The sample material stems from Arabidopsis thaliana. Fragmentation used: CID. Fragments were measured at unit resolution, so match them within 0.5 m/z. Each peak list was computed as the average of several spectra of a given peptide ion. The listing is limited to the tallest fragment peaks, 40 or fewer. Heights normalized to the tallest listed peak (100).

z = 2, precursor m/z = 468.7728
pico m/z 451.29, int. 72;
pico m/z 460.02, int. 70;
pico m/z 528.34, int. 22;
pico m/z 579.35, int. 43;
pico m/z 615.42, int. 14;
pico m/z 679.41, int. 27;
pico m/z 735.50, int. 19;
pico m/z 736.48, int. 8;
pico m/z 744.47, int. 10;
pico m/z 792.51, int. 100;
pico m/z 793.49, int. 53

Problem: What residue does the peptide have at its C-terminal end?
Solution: Arginine, symbol R.

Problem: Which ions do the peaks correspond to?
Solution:
- p-H2O++, 460.02
- b5, 528.34
- y5, 579.35
- b6, 615.42
- y7, 735.50
- y7 isotope, 736.48
- b7-H2O, 744.47

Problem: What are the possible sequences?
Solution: (+144.10)-GGVAVSFR
Confidence: firm